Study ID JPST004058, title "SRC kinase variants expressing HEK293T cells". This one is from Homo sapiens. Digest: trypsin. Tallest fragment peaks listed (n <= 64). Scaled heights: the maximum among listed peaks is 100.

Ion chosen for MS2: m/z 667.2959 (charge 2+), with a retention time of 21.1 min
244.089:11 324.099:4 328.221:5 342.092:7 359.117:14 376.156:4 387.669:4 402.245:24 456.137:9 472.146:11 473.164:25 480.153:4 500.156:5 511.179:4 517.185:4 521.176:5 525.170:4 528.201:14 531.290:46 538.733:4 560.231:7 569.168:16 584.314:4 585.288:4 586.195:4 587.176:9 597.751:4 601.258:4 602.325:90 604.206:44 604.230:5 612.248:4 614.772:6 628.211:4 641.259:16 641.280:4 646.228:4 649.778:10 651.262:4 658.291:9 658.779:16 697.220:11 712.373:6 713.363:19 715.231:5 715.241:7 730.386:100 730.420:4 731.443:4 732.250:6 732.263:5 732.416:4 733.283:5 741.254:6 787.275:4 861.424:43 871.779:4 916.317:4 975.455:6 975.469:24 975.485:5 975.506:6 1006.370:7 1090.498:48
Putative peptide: DQDNMQAELNR
Probability: 99%
Precursor error: +3.3 ppm | Intensity explained: 69% | Bond coverage: 7 of 10 | Protein match: Kinesin-1 heavy chain (KIF5B, P33176) | Organism: Homo sapiens | Neutral mass: 1332.577 Da
Labelled peaks:
y3 +LNR	402.245
y4 +E	531.290
y5 +A	602.325
y6 +Q	730.386
y7 +M	861.424
y8 +N	975.469
y9 +D	1090.498
b2 +DQ	244.089
b3 +D	359.117
b4 +N	473.164
b5 +M	604.206
b6 +Q	732.263
y5-H2O	584.314
y6-H2O	712.373
y6-NH3	713.363
b3-NH3	342.092
b4-NH3	456.137
b5-H2O	586.195
b5-NH3	587.176
b6-NH3	715.231
parent-H2O^2+	658.291
parent-NH3^2+	658.779